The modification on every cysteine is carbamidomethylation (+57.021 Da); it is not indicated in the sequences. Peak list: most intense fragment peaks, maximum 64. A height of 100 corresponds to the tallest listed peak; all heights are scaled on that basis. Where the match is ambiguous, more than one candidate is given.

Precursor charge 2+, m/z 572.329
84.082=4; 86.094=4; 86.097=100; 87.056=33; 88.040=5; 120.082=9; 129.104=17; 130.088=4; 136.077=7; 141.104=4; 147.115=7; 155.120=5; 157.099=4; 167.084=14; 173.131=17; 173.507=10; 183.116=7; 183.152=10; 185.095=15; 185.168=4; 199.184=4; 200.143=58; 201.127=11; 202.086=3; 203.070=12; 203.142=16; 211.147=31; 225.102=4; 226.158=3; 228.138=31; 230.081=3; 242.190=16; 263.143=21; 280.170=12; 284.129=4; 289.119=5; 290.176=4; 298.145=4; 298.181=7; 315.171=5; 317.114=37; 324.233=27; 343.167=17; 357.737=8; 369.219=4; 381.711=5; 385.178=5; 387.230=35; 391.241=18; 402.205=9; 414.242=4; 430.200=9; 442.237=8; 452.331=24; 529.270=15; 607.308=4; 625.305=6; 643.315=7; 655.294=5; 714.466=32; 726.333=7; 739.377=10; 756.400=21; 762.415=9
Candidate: SDNLPLIKPF
Conf.: secure
Alternative assignments: nothing close
Formula: C54H86N12O15
Calculated monoisotopic mass: 1142.6336 Da
Intensity explained: 43%
Source protein: Clathrin heavy chain (CHC1, P22137)
Order taken from the database: S1-D2, P5-I7, P9-F10
Fragment matches:
- 84.082: Imm-K-NH3
- 86.097: Imm-L/I
- 87.056: Imm-N
- 88.040: Imm-D
- 120.082: Imm-F
- 203.070: b2+
- 263.143: y2+
- 289.119: a3+
- 317.114: b3+
- 324.233: int. LPL
- 343.167: int. DNL
- 357.737: y6++
- 391.241: y3+
- 402.205: a4+
- 430.200: b4+
- 452.331: int. PLIK
- 714.466: y6+

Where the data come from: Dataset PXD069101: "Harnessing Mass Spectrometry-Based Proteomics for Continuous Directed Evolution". The biological material was derived from Saccharomyces cerevisiae. Proteolytic enzyme: trypsin. Dissociation method: HCD.